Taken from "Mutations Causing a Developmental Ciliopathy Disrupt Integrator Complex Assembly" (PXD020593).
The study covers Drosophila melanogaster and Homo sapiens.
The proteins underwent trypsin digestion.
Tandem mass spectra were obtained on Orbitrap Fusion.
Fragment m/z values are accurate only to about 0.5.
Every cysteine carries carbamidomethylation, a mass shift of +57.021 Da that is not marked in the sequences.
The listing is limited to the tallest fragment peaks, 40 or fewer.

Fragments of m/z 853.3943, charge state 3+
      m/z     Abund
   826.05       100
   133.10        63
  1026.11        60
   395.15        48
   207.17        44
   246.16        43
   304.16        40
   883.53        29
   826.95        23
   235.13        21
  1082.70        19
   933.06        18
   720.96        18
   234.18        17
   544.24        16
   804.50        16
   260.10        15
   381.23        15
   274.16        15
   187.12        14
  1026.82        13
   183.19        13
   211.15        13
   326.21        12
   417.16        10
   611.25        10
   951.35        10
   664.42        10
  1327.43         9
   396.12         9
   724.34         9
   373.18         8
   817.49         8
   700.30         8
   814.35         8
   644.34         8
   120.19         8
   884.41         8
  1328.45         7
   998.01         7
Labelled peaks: 234.18 (y2), 381.23 (y3), 544.24 (y4), 700.30 (y6), 814.35 (y7), 951.35 (y8), 664.42 (y11²⁺), 720.96 (y12²⁺), 826.05 (y14²⁺), 883.53 (y15²⁺), 933.06 (y16²⁺), 1026.11 (y18²⁺), 1082.70 (y19²⁺), 235.13 (b2), 395.15 (b3), 804.50 (b14²⁺), 207.17 (a2), 120.19 (F immonium), 396.12 (b3 13C)
Proposed peptides:
1. SFCIGEVDPIISCEHNGVYFSK, almost certain, 99%
Calculated monoisotopic mass: 2557.1617 Da
Mass error: -0.3 ppm
Matched intensity: 58%
Backbone bonds with an ion: 14 of 21
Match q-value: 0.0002
Protein: RE01730p (Swim, Q7JWQ7)
Protein positions: 79-100
Taxon: Drosophila melanogaster
Observed mass: 2557.161 Da